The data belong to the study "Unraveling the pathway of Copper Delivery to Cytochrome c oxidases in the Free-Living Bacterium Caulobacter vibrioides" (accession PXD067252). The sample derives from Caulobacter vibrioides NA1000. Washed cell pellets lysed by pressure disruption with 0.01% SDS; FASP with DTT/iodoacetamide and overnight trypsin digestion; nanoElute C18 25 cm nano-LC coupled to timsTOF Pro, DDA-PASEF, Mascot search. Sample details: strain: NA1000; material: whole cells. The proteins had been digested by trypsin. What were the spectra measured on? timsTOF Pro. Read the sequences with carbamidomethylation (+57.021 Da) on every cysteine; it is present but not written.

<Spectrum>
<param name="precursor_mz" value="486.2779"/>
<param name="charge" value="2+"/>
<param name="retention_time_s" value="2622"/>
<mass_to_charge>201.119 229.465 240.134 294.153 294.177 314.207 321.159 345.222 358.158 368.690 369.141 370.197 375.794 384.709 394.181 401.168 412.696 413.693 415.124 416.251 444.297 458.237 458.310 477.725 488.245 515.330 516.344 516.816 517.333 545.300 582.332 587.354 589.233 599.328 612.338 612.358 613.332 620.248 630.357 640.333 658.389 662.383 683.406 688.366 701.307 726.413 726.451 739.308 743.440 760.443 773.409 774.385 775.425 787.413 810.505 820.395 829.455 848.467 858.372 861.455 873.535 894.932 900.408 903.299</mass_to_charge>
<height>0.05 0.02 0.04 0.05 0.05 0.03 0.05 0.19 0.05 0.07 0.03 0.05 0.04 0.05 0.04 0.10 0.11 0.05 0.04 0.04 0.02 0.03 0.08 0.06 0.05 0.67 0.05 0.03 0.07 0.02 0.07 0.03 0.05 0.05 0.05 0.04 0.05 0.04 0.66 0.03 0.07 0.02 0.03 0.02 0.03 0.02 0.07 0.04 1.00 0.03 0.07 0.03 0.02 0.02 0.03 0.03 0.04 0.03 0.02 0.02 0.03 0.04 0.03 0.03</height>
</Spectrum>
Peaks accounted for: {"a3": 314.207, "y3": 345.222, "y4": 458.310, "y5": 515.330, "y6-H2O": 612.338, "y6-NH3": 613.332, "y6": 630.357, "y7-NH3": 726.413, "y7": 743.440}
Ranking:
  DLLDGLIGR [0.99]
Mods: none | Molecular formula: C42H74N12O14 | Monoisotopic mass: 970.5447 Da | Matched intensity: 55% | Backbone bonds with an ion: 5 of 8 | From protein: Metallophosphatase family protein (CCNA_00167, A0A0H3C3X6) | Organism: Caulobacter vibrioides